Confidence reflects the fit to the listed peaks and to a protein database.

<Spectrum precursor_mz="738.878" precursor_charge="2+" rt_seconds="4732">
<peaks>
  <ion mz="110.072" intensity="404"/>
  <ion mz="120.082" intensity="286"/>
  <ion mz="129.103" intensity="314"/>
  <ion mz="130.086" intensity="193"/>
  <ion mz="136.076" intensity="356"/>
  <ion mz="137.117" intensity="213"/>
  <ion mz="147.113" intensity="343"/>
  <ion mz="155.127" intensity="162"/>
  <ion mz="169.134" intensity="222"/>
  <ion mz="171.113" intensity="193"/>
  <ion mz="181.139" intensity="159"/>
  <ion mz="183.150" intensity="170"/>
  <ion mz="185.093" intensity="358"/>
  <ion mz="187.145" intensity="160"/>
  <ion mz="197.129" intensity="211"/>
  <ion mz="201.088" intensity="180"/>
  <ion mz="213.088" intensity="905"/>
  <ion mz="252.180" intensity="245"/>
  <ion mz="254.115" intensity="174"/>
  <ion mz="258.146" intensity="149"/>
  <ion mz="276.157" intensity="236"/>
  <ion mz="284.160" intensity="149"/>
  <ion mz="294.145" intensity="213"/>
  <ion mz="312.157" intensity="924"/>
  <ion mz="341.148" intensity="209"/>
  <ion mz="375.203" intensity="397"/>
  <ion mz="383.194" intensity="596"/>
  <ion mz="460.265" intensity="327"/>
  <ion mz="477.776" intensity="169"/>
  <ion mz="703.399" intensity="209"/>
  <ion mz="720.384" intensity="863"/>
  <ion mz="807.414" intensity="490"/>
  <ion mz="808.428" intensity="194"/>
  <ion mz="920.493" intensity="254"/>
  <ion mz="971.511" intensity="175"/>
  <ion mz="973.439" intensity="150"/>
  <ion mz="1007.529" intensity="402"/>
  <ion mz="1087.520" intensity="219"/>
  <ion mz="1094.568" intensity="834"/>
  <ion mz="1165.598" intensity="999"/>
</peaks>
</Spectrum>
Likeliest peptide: DPVASSLSPYFGTK[Label:13C(6)15N(2)] (0.99)
Mods: a heavy SILAC label on K14
Elemental formula: C61[13C]6H101N13[15N]2O22
Share of listed intensity explained: 68%
Backbone bonds with an ion: 9 of 13
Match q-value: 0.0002
Protein: Multiple inositol polyphosphate phosphatase 1 (MINPP1, Q9UNW1)
Position in protein: 37-50
Fragment annotation: y1 +K[Label:13C(6)15N(2)] (155.127), y4 +FGT (460.265), y6 +PY (720.384), y7 +S (807.414), y8 +L (920.493), y9 +S (1007.529), y10 +S (1094.568), y11 +A (1165.598), b2 +DP (213.088), b3 +V (312.157), b4 +A (383.194), y1-H2O (137.117), b3-H2O (294.145), a2 (185.093), a3 (284.160), PV-CO internal (169.134), VA internal (171.113), PV internal (197.129), VAS internal (258.146), F immonium (120.082), Y immonium (136.076)

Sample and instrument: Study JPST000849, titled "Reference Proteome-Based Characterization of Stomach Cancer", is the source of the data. Biological source: Homo sapiens. The proteins were cleaved with trypsin. Mass spectrometer Q Exactive, fragmentation HCD.